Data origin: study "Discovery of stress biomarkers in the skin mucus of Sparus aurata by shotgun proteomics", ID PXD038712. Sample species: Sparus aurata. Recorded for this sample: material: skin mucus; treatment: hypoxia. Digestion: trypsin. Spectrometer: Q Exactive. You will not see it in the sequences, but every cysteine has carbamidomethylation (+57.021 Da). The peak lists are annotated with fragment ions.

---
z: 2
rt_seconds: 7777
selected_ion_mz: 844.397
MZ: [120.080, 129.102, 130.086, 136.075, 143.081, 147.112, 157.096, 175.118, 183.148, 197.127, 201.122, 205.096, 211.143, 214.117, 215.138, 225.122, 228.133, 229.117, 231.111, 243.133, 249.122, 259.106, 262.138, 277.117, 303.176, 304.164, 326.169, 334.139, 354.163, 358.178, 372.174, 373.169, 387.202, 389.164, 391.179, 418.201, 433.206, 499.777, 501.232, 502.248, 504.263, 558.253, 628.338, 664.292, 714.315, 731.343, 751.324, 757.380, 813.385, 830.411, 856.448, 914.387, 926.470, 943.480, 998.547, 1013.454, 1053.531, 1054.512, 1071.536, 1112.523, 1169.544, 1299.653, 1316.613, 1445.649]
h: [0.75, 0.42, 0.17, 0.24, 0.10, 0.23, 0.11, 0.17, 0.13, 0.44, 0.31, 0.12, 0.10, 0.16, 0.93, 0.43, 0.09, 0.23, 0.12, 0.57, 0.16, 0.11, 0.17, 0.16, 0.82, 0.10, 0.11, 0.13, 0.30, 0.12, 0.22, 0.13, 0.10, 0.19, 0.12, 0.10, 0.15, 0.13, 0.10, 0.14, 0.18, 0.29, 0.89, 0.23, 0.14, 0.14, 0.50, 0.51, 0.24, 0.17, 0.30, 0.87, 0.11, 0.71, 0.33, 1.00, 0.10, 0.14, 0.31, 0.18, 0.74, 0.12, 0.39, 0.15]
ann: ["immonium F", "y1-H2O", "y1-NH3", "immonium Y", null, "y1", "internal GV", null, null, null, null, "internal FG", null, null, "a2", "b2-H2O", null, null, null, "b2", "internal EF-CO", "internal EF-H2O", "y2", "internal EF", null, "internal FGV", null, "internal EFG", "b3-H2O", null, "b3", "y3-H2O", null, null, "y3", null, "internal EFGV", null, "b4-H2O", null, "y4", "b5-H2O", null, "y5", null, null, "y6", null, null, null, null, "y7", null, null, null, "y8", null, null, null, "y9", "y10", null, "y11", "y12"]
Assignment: ELEFGVVYSCLEDK
Est. probability: 99%
Other contenders: none in contention
Elemental formula: C75H114N16O26S | Calculated monoisotopic mass: 1686.7811 Da | Matched intensity: 57% | Backbone bonds with an ion: 12 of 13 | Residues the ladder does not order: E1-L2